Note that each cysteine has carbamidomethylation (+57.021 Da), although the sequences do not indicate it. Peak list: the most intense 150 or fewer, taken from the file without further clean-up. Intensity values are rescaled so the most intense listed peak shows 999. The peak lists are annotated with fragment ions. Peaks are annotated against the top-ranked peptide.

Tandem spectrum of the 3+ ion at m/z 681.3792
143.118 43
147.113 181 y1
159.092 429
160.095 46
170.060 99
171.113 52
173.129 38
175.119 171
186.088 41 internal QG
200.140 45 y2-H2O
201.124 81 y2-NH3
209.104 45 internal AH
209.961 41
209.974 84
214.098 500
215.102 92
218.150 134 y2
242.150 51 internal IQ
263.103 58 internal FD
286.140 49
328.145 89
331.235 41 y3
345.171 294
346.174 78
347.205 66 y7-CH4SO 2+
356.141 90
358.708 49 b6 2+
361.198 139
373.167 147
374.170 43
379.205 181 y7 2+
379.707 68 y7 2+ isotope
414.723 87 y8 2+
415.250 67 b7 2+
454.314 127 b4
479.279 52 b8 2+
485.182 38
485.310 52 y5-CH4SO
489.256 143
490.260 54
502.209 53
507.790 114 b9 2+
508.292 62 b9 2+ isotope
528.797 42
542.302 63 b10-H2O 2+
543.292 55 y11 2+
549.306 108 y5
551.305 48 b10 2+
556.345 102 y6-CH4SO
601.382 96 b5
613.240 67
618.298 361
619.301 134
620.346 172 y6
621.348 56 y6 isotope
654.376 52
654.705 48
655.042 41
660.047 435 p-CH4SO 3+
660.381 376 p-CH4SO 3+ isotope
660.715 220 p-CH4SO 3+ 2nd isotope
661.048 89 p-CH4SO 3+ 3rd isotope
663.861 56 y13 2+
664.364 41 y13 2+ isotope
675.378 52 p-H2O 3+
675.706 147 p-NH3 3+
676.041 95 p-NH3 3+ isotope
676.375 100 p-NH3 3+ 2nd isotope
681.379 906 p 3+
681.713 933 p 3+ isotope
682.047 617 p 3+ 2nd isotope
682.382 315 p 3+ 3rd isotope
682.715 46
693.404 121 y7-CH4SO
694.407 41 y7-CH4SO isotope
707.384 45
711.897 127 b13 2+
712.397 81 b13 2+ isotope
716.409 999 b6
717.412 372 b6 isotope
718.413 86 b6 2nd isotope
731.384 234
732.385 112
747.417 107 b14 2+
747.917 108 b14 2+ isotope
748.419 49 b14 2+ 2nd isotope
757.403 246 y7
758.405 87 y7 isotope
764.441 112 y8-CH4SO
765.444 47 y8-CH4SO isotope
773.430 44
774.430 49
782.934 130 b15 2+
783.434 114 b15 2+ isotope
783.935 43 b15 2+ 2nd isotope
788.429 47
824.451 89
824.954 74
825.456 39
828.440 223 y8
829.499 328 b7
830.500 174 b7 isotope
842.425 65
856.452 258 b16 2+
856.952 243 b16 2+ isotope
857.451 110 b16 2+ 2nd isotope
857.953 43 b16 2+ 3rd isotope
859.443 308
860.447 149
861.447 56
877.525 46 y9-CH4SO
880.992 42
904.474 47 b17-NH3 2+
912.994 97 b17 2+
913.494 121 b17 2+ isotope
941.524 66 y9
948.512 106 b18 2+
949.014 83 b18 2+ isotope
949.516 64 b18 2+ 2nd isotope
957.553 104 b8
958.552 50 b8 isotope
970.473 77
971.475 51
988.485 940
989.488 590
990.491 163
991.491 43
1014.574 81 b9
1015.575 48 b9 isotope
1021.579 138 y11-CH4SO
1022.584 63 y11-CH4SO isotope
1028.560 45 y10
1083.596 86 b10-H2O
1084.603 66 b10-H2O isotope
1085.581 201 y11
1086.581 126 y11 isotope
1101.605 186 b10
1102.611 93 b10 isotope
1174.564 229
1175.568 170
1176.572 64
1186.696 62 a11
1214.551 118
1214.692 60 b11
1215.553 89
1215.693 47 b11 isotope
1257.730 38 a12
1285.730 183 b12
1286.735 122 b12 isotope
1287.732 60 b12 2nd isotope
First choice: RLALFDIQGSLAHAAM(ox)LAK
Confidence in the match: 99%
Chemical formula: C91H152N26O25S | Precursor mass error: +0.7 ppm | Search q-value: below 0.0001 | Source protein: Argininosuccinate lyase (argH, Q0K7M0) | Protein's organism: Cupriavidus necator | Order not shown by the fragments: R1-L4

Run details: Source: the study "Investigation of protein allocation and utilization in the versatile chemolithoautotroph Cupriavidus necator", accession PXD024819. Organism of origin: Cupriavidus necator H16. enzyme=trypsin. The instrument in this experiment was Q Exactive HF; ions were fragmented by HCD.